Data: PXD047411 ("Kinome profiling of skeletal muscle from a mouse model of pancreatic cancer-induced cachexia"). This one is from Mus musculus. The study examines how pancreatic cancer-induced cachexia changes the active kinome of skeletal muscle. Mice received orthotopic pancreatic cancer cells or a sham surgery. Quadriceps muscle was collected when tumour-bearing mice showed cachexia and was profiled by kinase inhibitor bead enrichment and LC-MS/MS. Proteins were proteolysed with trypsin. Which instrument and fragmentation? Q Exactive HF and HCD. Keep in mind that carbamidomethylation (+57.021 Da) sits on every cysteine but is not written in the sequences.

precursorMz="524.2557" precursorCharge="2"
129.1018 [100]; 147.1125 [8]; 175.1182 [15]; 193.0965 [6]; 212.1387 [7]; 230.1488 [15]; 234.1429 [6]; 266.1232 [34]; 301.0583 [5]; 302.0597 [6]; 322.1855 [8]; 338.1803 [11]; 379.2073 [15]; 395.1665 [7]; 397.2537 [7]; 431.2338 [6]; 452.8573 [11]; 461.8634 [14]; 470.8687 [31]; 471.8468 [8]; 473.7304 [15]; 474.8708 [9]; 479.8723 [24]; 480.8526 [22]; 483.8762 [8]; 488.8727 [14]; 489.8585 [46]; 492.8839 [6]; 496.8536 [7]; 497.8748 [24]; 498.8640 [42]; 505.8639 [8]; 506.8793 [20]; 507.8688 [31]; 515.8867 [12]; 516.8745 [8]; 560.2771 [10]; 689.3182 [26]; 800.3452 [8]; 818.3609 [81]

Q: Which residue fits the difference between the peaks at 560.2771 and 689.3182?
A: Here the gap is 129.0411, a match for glutamate (E) with its residue mass of 129.0426.

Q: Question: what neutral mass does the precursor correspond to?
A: It comes to 1046.497 Da, via (m/z − 1.00728) × 2.

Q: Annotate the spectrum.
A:
175.1182: y1
212.1387: b2-H2O
230.1488: b2
431.2338: y3
473.7304: y7++
560.2771: y4
689.3182: y5
800.3452: y6-H2O
818.3609: y6

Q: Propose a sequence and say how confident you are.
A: TKEEEQQR, almost certain

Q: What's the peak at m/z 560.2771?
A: m/z 560.2771 is due to y4, that is, the last 4 residues (EQQR), charge 1+.

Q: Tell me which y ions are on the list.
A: y1, y3, y4, y5, y6 and y7.

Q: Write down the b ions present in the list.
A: b2.

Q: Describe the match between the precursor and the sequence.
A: m/z calculated: 524.2569. Resulting error: -2.3 ppm.